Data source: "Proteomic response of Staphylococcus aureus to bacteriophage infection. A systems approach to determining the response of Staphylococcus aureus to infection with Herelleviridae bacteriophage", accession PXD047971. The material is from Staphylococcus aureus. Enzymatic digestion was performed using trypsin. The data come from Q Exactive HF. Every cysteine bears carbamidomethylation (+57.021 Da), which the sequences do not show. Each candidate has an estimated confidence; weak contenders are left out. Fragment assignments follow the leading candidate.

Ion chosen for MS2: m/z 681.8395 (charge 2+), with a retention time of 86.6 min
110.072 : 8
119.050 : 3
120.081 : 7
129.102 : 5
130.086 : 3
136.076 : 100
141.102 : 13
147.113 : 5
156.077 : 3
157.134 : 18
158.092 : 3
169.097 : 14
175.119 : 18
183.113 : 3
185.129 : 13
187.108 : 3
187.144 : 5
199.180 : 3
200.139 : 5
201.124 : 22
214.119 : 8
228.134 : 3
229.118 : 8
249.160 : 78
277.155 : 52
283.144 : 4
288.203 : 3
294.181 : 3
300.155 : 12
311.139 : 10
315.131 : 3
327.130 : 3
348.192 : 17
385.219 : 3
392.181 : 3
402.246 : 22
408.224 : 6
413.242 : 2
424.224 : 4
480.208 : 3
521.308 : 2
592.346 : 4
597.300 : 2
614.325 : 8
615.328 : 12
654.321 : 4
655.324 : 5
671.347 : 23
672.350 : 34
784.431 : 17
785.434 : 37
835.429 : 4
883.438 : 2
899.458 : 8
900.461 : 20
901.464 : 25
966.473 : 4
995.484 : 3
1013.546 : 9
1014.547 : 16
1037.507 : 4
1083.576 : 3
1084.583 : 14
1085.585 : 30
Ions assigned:
  147.113 y1
  294.181 y2
  408.224 y3
  521.308 y4
  592.346 y5
  835.429 y7
  966.473 y8
  1037.507 y9
  229.118 b2
  129.102 y1-H2O
  130.086 y1-NH3
  277.155 y2-NH3
  201.124 a2
  120.081 immonium F
Assignment: DIPAMNEALNFK, confident, 99%
Modified residues: none
Chemical formula: C60H95N15O19S
Theoretical neutral mass: 1361.6649 Da
Intensity explained: 17%
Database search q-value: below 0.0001
Protein match: 3'-5' exonuclease DinG (dinG, Q99U34)
Location: 318-329
Taxon: Staphylococcus aureus
Probably mixed in: YLALDLGPDNIR (2+), giving y1 175.119, y2 288.203, b3 348.192, y3 402.246, y5 614.325, y6 671.347, y7 784.431, y8 899.458, y10 1083.576